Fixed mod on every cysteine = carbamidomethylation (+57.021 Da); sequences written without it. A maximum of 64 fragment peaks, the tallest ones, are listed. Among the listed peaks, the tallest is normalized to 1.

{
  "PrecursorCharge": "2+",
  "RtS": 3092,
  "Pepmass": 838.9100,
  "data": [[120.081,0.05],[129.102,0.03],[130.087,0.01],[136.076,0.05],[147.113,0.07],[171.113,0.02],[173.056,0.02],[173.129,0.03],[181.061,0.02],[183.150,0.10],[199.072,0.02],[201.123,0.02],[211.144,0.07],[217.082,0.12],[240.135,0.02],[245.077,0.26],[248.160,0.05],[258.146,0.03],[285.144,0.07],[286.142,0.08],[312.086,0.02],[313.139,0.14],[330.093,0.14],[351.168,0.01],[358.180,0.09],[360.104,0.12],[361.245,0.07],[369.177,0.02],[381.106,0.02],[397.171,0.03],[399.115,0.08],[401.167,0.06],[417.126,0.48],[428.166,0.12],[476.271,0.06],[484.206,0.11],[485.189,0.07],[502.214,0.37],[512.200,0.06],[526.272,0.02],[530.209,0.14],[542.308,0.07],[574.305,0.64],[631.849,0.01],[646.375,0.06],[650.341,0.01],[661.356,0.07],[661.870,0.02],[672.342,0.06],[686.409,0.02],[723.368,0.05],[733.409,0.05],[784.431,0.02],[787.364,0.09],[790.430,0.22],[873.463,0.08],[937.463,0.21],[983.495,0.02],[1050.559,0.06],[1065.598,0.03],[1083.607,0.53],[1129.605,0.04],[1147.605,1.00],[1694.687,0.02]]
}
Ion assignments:
147.11  y1 +K
248.16  y2 +T
361.25  y3 +L
476.27  y4 +D
646.38  y6 +GI
733.41  y7 +S
790.43  y8 +G
937.46  y9 +M(ox)
1050.56  y10 +L
1147.61  y11 +P
574.31  y11(2+)
245.08  b2 +DE
360.10  b3 +D
417.13  b4 +G
530.21  b5 +L
129.10  y1-H2O
130.09  y1-NH3
873.46  y9-CH4SO
1083.61  y11-CH4SO
542.31  y11-CH4SO(2+)
399.12  b4-H2O
512.20  b5-H2O
217.08  a2
502.21  a5
171.11  int GL
173.06  int DG
183.15  int LP-CO
211.14  int LP
240.14  int SGI-H2O
258.15  int SGI
286.14  int DGL
358.18  int PLM(ox)
Best hit: DEDGLPLM(ox)GSGIDLTK (99%)
Mods: oxidation on M8; Formula: C70H117N17O28S; Precursor error: +4.8 ppm; Explained intensity: 78%; Bonds covered: 13 of 15; Precursor neutral mass: 1675.805 Da

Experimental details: The sample was obtained from Homo sapiens. The enzyme used for digestion was trypsin. Fragmentation by HCD.